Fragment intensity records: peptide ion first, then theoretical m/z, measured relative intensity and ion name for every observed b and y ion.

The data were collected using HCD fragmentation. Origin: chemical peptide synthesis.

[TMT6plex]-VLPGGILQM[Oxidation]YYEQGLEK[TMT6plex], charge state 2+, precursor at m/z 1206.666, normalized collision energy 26
-----
329.239,35 [b1]
376.276,23 [y1]
442.323,100 [b2]
505.318,11 [y2]
539.375,2 [b3]
596.397,4 [b4]
618.402,3 [y3]
653.418,3 [b5]
675.424,11 [y4]
766.502,11 [b6]
803.482,10 [y5]
879.586,9 [b7]
932.525,5 [y6]
986.008,33 [y15²⁺]
1007.645,5 [b8]
1042.550,18 [y16²⁺]
1095.588,6 [y7]
1154.681,3 [b9]
1258.652,4 [y8]
1317.744,2 [b10]
1405.687,3 [y9]
1480.807,1 [b11]
1533.746,2 [y10]
1609.850,2 [b12]
1646.830,2 [y11]
1908.014,2 [b15]
1971.010,4 [y15]
-----

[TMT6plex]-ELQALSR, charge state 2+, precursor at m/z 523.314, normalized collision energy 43
-----
175.119,85 [y1]
262.151,16 [y2]
359.213,62 [b1]
375.235,9 [y3]
446.272,13 [y4]
472.297,54 [b2]
574.331,13 [y5]
600.355,100 [b3]
671.393,93 [b4]
687.415,41 [y6]
784.477,14 [b5]
-----

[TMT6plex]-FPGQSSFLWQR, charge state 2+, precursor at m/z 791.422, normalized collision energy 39
-----
175.119,45 [y1]
303.178,11 [y2]
377.239,100 [b1]
474.291,3 [b2]
489.257,12 [y3]
531.313,6 [b3]
602.341,7 [y4]
603.307,3 [y10²⁺]
659.371,8 [b4]
746.403,5 [b5]
749.409,6 [y5]
833.435,14 [b6]
836.441,8 [y6]
923.473,9 [y7]
980.504,14 [b7]
1051.532,3 [y8]
1093.588,10 [b8]
1108.553,11 [y9]
1205.606,61 [y10]
1279.667,2 [b9]
1407.726,2 [b10]
-----